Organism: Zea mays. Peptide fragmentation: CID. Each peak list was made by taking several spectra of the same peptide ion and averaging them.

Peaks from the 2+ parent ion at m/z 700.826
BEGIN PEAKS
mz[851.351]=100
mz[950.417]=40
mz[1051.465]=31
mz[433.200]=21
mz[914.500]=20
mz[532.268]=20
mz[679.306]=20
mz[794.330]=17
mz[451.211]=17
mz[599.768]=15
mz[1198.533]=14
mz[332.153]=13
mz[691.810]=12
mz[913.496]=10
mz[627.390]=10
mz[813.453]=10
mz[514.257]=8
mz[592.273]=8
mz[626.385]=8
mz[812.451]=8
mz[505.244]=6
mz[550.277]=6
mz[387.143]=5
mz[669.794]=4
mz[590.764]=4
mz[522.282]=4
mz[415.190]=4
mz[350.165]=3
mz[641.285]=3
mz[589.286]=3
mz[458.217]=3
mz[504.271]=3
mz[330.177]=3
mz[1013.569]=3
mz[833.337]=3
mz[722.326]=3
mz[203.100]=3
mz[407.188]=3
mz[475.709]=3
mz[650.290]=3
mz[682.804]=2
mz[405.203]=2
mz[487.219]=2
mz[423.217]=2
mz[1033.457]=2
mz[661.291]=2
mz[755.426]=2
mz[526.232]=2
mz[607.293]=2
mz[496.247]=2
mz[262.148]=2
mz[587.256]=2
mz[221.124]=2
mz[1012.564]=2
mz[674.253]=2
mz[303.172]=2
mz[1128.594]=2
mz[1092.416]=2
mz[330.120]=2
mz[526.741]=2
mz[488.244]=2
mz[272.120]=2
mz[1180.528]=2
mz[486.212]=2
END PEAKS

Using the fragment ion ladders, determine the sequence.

Precursor neutral mass is 1399.637 Da (m/z 700.826, charge state 2+).

y-ion ladder, read starting at the C-terminus, from H2O plus a proton (19.018):
y2 262.148: +243.130 = possibly D + K, or R + S (order not shown)
y4 505.244: +243.096 = possibly D + Q, or E + N, or G + W (order not shown)
y5 592.273: +87.029 = S
y6 679.306: +87.033 = S
y7 794.330: +115.024 = D
y8 851.351: +57.021 = G
y9 950.417: +99.066 = V
y10 1051.465: +101.048 = T
y11 1198.533: +147.068 = F
From the end of the y ladder to the whole peptide (MH+): 202.11 = a mass that would fit T + T

b ions in order from the N-terminus, measured from a proton (1.007):
b2 203.100: +202.093 = possibly A + M, or C + V, or T + T (order not shown)
b3 350.165: +147.065 = F
b4 451.211: +101.046 = T
b5 550.277: +99.066 = V
b6 607.293: +57.016 = G
b7 722.326: +115.033 = D

From these steps alone: {202.093}FTVGDSS{243.096}{243.130}.

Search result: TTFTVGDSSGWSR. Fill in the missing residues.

The gap of 202.093 is TT, calculated 202.095.
The gap of 243.096 is GW, calculated 243.101.
The gap of 243.130 is SR, calculated 243.133.
The peptide's calculated mass is 1399.637 Da.

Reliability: confident, 99%
Fragment matches: b2 (203.100) | y2 (262.148) | internal VGD (272.120) | b3-H2O (332.153) | b3 (350.165) | internal FTVG (405.203) | a4 (423.217) | b4-H2O (433.200) | b4 (451.211) | y9^2 (475.709) | y4 (505.244) | a5 (522.282) | y10^2 (526.232) | y10^2 M+1 (526.741) | b5-H2O (532.268) | b5 (550.277) | b6-H2O (589.286) | y11-H2O^2 (590.764) | y5 (592.273) | y11^2 (599.768) | b6 (607.293) | y12-H2O^2 (641.285) | y12^2 (650.290) | y6-H2O (661.291) | y6 (679.306) | prec-H2O^2 (691.810) | b7 (722.326) | y7 (794.330) | y8-H2O (833.337) | y8 (851.351) | y9 (950.417) | y10-H2O (1033.457) | y10 (1051.465) | y11-H2O (1180.528) | y11 (1198.533)